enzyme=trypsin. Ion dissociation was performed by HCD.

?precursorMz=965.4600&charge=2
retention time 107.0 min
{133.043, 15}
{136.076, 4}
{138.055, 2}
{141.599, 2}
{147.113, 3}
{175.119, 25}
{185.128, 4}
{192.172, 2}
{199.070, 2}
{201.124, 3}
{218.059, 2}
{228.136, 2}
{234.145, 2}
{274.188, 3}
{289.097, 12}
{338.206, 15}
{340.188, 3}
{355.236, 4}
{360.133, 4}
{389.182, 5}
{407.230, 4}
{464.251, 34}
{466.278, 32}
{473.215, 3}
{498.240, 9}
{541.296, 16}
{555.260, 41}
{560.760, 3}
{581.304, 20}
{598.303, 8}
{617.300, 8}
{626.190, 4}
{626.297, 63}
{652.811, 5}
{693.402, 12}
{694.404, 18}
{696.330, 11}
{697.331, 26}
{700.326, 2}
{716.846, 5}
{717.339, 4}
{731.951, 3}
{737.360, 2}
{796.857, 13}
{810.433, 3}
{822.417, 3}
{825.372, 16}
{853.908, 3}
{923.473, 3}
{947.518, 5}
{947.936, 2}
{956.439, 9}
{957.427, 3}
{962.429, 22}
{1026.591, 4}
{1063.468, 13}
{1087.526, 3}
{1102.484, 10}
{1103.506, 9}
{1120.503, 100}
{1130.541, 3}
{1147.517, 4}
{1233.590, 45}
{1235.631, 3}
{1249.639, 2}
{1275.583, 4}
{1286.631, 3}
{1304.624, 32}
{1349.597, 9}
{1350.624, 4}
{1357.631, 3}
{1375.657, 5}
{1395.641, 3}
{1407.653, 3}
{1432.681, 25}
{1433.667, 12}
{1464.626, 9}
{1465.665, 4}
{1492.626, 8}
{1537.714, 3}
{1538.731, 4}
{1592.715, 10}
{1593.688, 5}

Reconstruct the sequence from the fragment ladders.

For the precursor at m/z 965.4600 in charge state 2+, the neutral mass is 1928.905 Da.

y ladder from the C-terminus, baseline water + proton = 19.018:
y1 175.119: +156.101 = R
y3 466.278: +291.159 = a gap that fits K + Y (order open)
y4 581.304: +115.026 = D
y5 696.330: +115.026 = D
y6 825.372: +129.042 = E
y7 962.429: +137.057 = H
y8 1063.468: +101.039 = T
y9 1120.503: +57.035 = G
y10 1233.590: +113.087 = L/I
y11 1304.624: +71.034 = A
y12 1375.657: +71.033 = A
y13 1432.681: +57.024 = G
MH+ exceeds the last y ion by 497.23, corresponding to an open gap

In the b series, reading runs from the N-terminus and begins at a proton (1.007):
b(n) 338.206: +337.199 = an open gap
b(n) 498.240: +160.034 = C(+57.02)
b(n) 555.260: +57.020 = G
b(n) 626.297: +71.037 = A
b(n) 697.331: +71.034 = A
b(n) 810.433: +113.102 = L/I

So far the sequence reads [gap 337.199]C[Carbamidomethyl]GAALGTHEDD[gap 291.159]R, with masses in place of the unread parts. Leu and Ile weigh the same, so both are written L.

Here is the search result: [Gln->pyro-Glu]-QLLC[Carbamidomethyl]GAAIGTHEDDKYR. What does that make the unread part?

[Gln->pyro-Glu]-QLL weighs 337.200, for the gap of 337.199.
KY weighs 291.158, for the gap of 291.159.
Its calculated mass is 1928.905 Da, and the precursor gives 1928.905.

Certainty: 99%
Assignments: y(1) at 175.12; y(3) at 466.28; y(4) at 581.30; y(5) at 696.33; y(6) at 825.37; y(7) at 962.43; y(8) at 1063.47; y(9) at 1120.50; y(9)++ at 560.76; y(10) at 1233.59; y(10)++ at 617.30; y(11) at 1304.62; y(11)++ at 652.81; y(12) at 1375.66; y(13) at 1432.68; y(13)++ at 716.85; b(3) at 338.21; b(4) at 498.24; b(5) at 555.26; b(6) at 626.30; b(7) at 697.33; b(8) at 810.43; b(13) at 1349.60; b(14) at 1464.63; b(15) at 1592.72; b(15)++ at 796.86; y(9)-H2O at 1102.48; y(11)-H2O at 1286.63; y(12)-H2O at 1357.63; b(11)-H2O at 1087.53; a(6) at 598.30; precursor-H2O++ at 956.44; internal AI at 185.13; internal C[Carbamidomethyl]G at 218.06; internal C[Carbamidomethyl]GA at 289.10; internal C[Carbamidomethyl]GAA at 360.13; imm(C(cam)) at 133.04; imm(Y) at 136.08